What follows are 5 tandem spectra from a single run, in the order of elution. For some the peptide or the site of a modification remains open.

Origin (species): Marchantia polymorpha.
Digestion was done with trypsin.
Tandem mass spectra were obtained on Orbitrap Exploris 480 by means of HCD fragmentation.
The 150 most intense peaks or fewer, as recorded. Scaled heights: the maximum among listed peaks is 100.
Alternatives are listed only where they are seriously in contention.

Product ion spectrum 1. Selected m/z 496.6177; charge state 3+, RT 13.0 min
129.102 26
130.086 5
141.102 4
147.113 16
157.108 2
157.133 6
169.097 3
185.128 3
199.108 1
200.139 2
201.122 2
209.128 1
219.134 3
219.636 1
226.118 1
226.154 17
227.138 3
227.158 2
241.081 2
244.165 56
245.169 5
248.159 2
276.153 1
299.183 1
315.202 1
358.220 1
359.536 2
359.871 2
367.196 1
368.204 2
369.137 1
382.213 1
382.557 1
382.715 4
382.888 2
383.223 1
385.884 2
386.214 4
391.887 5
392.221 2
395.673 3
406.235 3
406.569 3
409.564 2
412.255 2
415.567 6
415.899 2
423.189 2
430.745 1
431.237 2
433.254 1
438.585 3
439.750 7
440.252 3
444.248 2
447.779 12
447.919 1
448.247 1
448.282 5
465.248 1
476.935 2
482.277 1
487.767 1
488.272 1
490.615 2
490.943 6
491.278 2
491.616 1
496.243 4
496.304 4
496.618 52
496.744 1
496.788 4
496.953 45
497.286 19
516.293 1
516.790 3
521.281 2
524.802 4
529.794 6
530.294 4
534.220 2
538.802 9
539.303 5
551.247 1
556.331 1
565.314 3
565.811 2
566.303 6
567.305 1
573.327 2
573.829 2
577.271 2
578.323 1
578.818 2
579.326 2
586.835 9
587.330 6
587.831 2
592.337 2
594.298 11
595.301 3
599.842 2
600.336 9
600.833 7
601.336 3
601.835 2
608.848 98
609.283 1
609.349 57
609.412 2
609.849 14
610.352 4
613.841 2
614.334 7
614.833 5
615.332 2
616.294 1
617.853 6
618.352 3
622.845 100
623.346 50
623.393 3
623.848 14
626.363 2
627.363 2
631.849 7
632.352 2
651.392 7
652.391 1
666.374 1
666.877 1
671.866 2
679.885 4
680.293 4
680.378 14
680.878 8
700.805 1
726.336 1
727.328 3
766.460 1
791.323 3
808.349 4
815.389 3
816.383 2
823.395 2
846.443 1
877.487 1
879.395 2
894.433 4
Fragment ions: 147.113 [y1 +K], 244.165 [y2 +P], 315.202 [y3 +A], 412.255 [y4 +P], 766.460 [y7 +RPT], 447.779 [y8++ +K], 666.374 [y13++], 299.183 [b3 +RAA], 386.214 [b4 +S], 594.298 [b6 +PE(-h2o)], 439.750 [b8++ +KR], 538.802 [b10++ +PT], 622.845 [b12++ +PA], 129.102 [y1-H2O], 130.086 [y1-NH3], 226.154 [y2-H2O], 227.138 [y2-NH3], 368.204 [b4-H2O], 577.271 [b6-NH3], 430.745 [b8-H2O++], 431.237 [b8-NH3++], 529.794 [b10-H2O++], 578.323 [b11-H2O++], 578.818 [b11-NH3++], 613.841 [b12-H2O++], 614.334 [b12-NH3++], 358.220 [a4], 566.303 [a6], 490.615 [precursor-H2O+++], 490.943 [precursor-NH3+++], 496.618 [precursor+++], 141.102 [int(PA-CO)], 169.097 [int(PA)], 199.108 [int(PT)], 367.196 [int(PTPA)], 227.158 [y2-H2O iso1], 245.169 [y2 iso1], 440.252 [b8++ iso1], 448.282 [y8++ iso1], 491.278 [precursor-NH3+++ iso1], 491.616 [precursor-NH3+++ iso2], 496.953 [precursor+++ iso1], 497.286 [precursor+++ iso2], 530.294 [b10-H2O++ iso1], 539.303 [b10++ iso1], 567.305 [a6 iso1], 595.301 [b6 iso1], 614.833 [b12-NH3++ iso1], 615.332 [b12-NH3++ iso2], 623.346 [b12++ iso1], 623.848 [b12++ iso2], 666.877 [y13++ iso1]
Candidate: RAASPE(-h2o)KRPTPAPK
Confidence in the match: medium, 80%
Lower-ranked matches: RAAS(-h2o)PEKRPTPAPK (very low, 10%)
Same sequence; the site is what is uncertain.

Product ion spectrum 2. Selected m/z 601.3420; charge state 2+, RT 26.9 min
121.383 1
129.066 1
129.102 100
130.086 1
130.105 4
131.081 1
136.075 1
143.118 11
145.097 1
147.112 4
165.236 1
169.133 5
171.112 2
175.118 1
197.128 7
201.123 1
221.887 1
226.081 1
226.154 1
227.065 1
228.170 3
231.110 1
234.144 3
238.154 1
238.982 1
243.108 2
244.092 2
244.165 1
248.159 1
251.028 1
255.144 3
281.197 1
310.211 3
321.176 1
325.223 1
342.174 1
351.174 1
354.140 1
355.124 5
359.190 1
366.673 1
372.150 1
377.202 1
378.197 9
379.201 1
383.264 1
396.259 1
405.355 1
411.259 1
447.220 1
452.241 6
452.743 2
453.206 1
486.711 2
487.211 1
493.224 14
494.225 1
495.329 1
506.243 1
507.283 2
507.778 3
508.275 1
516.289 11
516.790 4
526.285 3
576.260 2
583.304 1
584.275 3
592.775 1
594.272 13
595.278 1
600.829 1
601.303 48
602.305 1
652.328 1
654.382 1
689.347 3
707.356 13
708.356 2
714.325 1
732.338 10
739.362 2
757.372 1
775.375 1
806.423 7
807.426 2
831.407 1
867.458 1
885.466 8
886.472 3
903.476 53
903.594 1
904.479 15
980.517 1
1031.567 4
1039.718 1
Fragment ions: 147.112 [y1 +K], 234.144 [y2 +S], 321.176 [y3 +S], 378.197 [y4 +G], 493.224 [y5 +N(deam)], 594.272 [y6 +T], 707.356 [y7 +L], 806.423 [y8 +V], 903.476 [y9 +P], 452.241 [y9++], 1031.567 [y10 +K], 516.289 [y10++], 171.112 [b2 +AV], 396.259 [b4 +KP], 495.329 [b5 +V], 129.102 [y1-H2O], 130.086 [y1-NH3], 576.260 [y6-H2O], 689.347 [y7-H2O], 885.466 [y9-H2O], 507.283 [y10-H2O++], 507.778 [y10-NH3++], 281.197 [b3-H2O], 143.118 [a2], 169.133 [int(PV-CO)], 197.128 [int(PV)], 226.154 [int(KP)], 228.170 [int(VK)], 310.211 [int(PVL)], 325.223 [int(VKP)], 411.259 [int(PVLT)], 526.285 [int(PVLTN(deam))], 583.304 [int(PVLTN(deam)G)], 130.105 [y1-H2O iso1], 379.201 [y4 iso1], 452.743 [y9++ iso1], 494.225 [y5 iso1], 508.275 [y10-NH3++ iso1], 516.790 [y10++ iso1], 595.278 [y6 iso1], 708.356 [y7 iso1], 807.426 [y8 iso1], 886.472 [y9-H2O iso1], 904.479 [y9 iso1]
Candidate: AVKPVLTN(deam)GSSK
Confidence in the match: high, 99%
Share of listed intensity explained: 74%

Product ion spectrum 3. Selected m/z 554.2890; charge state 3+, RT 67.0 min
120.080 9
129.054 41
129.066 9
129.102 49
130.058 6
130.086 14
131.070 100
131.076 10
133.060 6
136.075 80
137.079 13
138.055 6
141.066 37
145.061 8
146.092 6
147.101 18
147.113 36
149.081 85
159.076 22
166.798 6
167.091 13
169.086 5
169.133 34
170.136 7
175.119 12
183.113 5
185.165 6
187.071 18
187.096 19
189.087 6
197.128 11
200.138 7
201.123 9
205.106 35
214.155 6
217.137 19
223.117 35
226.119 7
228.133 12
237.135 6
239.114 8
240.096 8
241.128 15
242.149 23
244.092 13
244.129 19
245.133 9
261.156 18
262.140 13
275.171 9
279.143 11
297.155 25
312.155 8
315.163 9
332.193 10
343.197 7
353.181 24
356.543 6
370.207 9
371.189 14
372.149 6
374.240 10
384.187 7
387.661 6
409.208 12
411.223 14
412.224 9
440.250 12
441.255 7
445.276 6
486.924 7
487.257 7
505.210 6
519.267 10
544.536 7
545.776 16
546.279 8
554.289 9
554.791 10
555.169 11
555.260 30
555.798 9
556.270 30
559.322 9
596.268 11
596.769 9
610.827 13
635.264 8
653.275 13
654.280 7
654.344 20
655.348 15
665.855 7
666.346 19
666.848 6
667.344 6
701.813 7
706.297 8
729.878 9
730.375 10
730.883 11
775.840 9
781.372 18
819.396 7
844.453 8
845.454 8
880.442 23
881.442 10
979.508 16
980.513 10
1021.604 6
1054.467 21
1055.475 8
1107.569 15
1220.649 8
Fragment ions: 147.113 [y1 +K], 261.156 [y2 +N], 332.193 [y3 +A], 445.276 [y4 +L], 559.322 [y5 +N], 844.453 [y8 +N(deam)GL], 244.129 [b2 +KD], 440.250 [b4 +PV], 654.344 [b6 +VD], 409.208 [b7++ +Y], 129.102 [y1-H2O], 130.086 [y1-NH3], 315.163 [y3-NH3], 226.119 [b2-H2O], 554.289 [precursor+++], 136.075 [imm. Y], 137.079 [imm. Y iso1], 441.255 [b4 iso1], 655.348 [b6 iso1], 845.454 [y8 iso1]
Candidate: KDPVVDYN(deam)GLNLANK
Confidence in the match: fairly high, 90%
Share of listed intensity explained: 21%

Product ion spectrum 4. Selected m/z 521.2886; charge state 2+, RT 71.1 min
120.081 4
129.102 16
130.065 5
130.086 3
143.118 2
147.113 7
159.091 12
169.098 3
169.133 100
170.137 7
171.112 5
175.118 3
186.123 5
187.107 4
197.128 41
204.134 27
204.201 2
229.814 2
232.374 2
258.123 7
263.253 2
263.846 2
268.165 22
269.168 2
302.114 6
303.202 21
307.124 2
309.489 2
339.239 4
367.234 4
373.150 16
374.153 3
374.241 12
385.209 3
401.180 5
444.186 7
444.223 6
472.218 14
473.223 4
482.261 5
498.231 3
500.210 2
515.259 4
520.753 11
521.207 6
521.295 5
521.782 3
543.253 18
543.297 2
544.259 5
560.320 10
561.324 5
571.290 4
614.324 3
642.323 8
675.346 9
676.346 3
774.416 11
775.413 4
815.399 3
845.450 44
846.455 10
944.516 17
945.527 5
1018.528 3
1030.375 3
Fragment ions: 147.113 [y1 +K], 204.134 [y2 +G], 303.202 [y3 +V], 374.241 [y4 +A], 560.320 [y5 +W], 675.346 [y6 +D], 774.416 [y7 +V], 845.450 [y8 +A], 944.516 [y9 +V], 197.128 [b2 +PV], 268.165 [b3 +A], 367.234 [b4 +V], 482.261 [b5 +D], 129.102 [y1-H2O], 130.086 [y1-NH3], 186.123 [y2-H2O], 187.107 [y2-NH3], 543.297 [y5-NH3], 169.133 [a2], 339.239 [a4], 143.118 [int(VA-CO)], 171.112 [int(VA)], 258.123 [int(WA)], 302.114 [int(DW)], 373.150 [int(DWA)], 385.209 [int(VAVD)], 401.180 [int(VDW)], 472.218 [int(AVDW)], 159.091 [imm. W], 170.137 [a2 iso1], 269.168 [b3 iso1], 374.153 [int(DWA) iso1], 473.223 [int(AVDW) iso1], 561.324 [y5 iso1], 676.346 [y6 iso1], 775.413 [y7 iso1], 846.455 [y8 iso1], 945.527 [y9 iso1]
Candidate: PVAVDWAVGK
Confidence in the match: high, 99%
Share of listed intensity explained: 79%

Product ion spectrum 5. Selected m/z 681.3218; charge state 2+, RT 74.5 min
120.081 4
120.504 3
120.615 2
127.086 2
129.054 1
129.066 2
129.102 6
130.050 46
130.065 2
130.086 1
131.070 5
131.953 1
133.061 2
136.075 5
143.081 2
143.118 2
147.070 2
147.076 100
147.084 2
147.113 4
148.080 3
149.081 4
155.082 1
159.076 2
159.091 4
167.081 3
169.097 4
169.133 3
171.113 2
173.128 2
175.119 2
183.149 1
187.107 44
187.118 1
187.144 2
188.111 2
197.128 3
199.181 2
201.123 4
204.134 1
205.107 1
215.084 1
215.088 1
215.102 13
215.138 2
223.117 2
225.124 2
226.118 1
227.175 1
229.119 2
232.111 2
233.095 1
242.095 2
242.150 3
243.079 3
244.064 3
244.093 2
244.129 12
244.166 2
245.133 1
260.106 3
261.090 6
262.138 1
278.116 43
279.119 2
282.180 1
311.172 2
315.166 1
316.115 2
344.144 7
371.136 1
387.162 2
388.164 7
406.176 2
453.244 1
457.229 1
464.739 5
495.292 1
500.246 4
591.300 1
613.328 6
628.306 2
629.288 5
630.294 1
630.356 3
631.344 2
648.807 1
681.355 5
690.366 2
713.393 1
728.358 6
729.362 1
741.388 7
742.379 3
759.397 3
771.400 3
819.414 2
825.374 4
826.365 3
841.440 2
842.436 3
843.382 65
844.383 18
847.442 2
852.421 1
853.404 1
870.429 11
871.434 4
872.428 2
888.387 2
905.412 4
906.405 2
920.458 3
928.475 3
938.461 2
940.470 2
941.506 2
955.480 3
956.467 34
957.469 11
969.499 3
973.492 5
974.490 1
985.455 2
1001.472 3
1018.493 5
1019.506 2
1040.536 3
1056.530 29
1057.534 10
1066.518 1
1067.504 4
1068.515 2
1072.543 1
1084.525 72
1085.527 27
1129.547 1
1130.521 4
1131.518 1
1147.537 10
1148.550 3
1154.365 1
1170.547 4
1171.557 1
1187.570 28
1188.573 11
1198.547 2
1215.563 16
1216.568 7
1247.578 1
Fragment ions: 147.076 [y1 +Q], 278.116 [y2 +M], 406.176 [y3 +Q], 905.412 [y7], 1018.493 [y8 +I], 1147.537 [y9 +E], 215.102 [b2 +DV], 344.144 [b3 +E], 457.229 [b4 +I], 613.328 [b5 +R], 728.358 [b6 +D], 843.382 [b7 +D], 956.467 [b8 +I], 1084.525 [b9 +Q], 1215.563 [b10 +M], 129.066 [y1-H2O], 130.050 [y1-NH3], 260.106 [y2-H2O], 261.090 [y2-NH3], 388.164 [y3-H2O], 888.387 [y7-NH3], 1001.472 [y8-NH3], 1130.521 [y9-NH3], 825.374 [b7-H2O], 938.461 [b8-H2O], 1066.518 [b9-H2O], 1067.504 [b9-NH3], 1198.547 [b10-NH3], 187.107 [a2], 928.475 [a8], 1056.530 [a9], 1187.570 [a10], 201.123 [int(VE-CO)], 229.119 [int(VE)], 242.150 [int(IQ)], 387.162 [int(RDD)], 500.246 [int(IRDD)], 148.080 [y1 iso1], 188.111 [a2 iso1], 279.119 [y2 iso1], 729.362 [b6 iso1], 844.383 [b7 iso1], 957.469 [b8 iso1], 1057.534 [a9 iso1], 1068.515 [b9-NH3 iso1], 1085.527 [b9 iso1], 1131.518 [y9-NH3 iso1], 1148.550 [y9 iso1], 1188.573 [a10 iso1], 1216.568 [b10 iso1]
Candidate: DVEIRDDIQMQ
Confidence in the match: high, 99%
Share of listed intensity explained: 74%